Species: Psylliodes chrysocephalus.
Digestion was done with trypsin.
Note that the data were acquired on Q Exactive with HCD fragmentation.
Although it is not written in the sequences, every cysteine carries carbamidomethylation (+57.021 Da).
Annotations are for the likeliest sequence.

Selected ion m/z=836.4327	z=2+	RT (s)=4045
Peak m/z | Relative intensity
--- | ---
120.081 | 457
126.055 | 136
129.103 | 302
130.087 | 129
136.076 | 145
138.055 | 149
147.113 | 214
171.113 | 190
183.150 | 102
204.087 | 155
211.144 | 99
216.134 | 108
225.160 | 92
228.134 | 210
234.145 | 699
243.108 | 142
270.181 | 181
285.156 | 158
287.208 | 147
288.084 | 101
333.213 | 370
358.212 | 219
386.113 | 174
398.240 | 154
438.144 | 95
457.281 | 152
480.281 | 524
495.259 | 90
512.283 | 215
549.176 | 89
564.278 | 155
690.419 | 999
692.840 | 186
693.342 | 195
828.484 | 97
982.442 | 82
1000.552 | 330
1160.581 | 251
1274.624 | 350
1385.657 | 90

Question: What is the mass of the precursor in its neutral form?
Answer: 1670.851 Da. Working: subtract the proton mass 1.00728 from the m/z, then multiply by 2.

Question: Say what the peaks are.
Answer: 147.11 y1, 234.15 y2, 333.21 y3, 480.28 y4, 690.42 y6, 1000.55 y8, 1160.58 y9, 1274.62 y10, 171.11 b2, 270.18 b3, 398.24 b4, 512.28 b5, 982.44 b8, 129.10 y1-H2O, 130.09 y1-NH3, 216.13 y2-H2O, 1385.66 y11-NH3, 692.84 y11-H2O++, 495.26 b5-NH3, 183.15 internal-PI-CO, 211.14 internal-PI, 228.13 internal-VQ, 243.11 internal-QN, 285.16 internal-GVQ, 358.21 internal-FPI, 438.14 internal-NCY, 457.28 internal-PIFV, 120.08 imm. F, 136.08 imm. Y, 693.34 y11-H2O++ iso1

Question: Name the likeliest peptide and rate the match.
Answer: LGVQNCYFPIFVSK [very strong, 99%]

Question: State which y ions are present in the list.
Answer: y1, y2, y3, y4, y6, y8, y9 and y10.

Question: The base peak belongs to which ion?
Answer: The ion y6 accounts for m/z 690.419: the last 6 residues (PIFVSK), charge 1+.